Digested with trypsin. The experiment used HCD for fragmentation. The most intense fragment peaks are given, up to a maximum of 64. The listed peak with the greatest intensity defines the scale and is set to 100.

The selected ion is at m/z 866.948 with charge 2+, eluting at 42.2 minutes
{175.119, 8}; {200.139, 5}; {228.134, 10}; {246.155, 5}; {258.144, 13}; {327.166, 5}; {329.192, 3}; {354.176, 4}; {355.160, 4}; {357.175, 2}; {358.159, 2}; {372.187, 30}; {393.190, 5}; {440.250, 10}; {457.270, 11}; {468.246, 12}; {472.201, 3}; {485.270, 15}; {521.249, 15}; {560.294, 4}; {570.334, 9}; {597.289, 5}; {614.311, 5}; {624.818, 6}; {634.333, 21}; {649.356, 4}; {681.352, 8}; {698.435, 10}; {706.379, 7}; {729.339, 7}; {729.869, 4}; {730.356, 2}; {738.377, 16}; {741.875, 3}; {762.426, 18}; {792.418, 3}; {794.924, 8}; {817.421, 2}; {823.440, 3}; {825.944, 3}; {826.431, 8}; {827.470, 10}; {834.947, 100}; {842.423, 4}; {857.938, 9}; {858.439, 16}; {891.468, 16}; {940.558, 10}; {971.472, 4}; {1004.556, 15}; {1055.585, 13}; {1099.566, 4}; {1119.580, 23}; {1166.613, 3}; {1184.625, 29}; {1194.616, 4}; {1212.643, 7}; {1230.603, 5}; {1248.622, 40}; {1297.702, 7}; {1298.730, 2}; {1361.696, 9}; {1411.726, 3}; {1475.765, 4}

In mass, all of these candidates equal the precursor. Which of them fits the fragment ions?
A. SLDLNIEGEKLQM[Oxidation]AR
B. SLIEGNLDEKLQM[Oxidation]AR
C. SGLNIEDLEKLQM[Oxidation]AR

The answer is C, SGLNIEDLEKLQM[Oxidation]AR. b and y ions matched in the spectrum: 12 for A, 15 for B and 25 for C.

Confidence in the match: very strong
Peak annotations:
mz,ion
834.95,precursor-CH4SO++
1248.62,y10+
372.19,b4+
1184.63,y10-CH4SO+
1119.58,y9+
634.33,y5+
762.43,y6+
738.38,y12++
891.47,y7+
858.44,precursor-NH3++
485.27,b5+
521.25,y4+
1004.56,y8+
1055.59,y9-CH4SO+
258.14,b3+
468.25,b5-NH3+
940.56,y8-CH4SO+
228.13,internal LN
827.47,y7-CH4SO+
857.94,precursor-H2O++
1361.70,y11+
570.33,y5-CH4SO+
175.12,y1+
681.35,y11++
794.92,y13++
1212.64,b11+
729.34,b7+
1297.70,y11-CH4SO+
706.38,y12-CH4SO++
624.82,y10++
1230.60,y10-H2O+
246.16,y2+
393.19,y3+
597.29,b6-NH3+
200.14,internal LN-CO
614.31,b6+
560.29,y9++
355.16,b4-NH3+
842.42,b8+
649.36,y11-CH4SO++
354.18,b4-H2O+
971.47,b9+
729.87,y12-NH3++
1099.57,b10+
472.20,internal NIED
329.19,y3-CH4SO+
358.16,internal IED
357.18,internal NIE